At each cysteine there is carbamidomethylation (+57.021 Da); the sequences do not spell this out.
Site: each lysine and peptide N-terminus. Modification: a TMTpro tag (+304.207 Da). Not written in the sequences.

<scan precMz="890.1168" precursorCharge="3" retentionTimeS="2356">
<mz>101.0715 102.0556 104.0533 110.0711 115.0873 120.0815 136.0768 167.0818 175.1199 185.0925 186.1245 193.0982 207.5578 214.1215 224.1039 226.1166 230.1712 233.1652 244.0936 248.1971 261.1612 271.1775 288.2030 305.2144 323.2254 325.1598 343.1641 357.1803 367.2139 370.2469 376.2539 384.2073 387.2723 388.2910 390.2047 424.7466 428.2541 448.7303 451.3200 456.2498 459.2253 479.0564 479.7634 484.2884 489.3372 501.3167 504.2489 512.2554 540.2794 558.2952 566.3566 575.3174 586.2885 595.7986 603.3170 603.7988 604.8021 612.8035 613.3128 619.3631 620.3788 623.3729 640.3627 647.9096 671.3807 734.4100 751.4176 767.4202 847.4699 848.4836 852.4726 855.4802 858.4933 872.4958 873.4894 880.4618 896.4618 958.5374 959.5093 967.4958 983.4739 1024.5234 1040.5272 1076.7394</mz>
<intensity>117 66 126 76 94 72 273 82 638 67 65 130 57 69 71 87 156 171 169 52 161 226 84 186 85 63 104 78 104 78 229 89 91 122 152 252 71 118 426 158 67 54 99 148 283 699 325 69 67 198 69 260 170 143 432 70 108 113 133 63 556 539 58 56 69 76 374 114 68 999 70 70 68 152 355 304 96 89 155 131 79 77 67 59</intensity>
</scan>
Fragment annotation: [(451.3200, "y1"), (566.3566, "y2"), (623.3729, "y3"), (848.4836, "y5"), (424.7466, "y5++"), (376.2539, "b1"), (489.3372, "b2"), (620.3788, "b3"), (751.4176, "b4"), (880.4618, "b5"), (967.4958, "b6"), (1024.5234, "b7"), (734.4100, "y4-NH3"), (367.2139, "y4-H2O++"), (958.5374, "y6-H2O"), (959.5093, "y6-NH3"), (479.7634, "y6-H2O++"), (852.4726, "a5"), (101.0715, "imm(Q)"), (102.0556, "imm(E)"), (104.0533, "imm(M)"), (136.0768, "imm(Y)"), (305.2144, "intact tag")]
Proposed peptide: ALMMESGTTM[Oxidation]VGYQPQGDK
Chance of being right: 98%
Calculated mass: 2667.3203 Da; Share of listed intensity explained: 41%; Backbone bonds with an ion: 11 of 18; Species: Mus musculus; Order not shown by the fragments: T8-Q14, P15-Q16

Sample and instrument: The biological source of the sample is Mus musculus. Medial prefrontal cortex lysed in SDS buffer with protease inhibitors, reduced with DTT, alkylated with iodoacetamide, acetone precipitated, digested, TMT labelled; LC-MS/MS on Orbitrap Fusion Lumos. Sample details: material: medial prefrontal cortex. Enzyme used for proteolysis: trypsin. Data were collected on Orbitrap Fusion Lumos.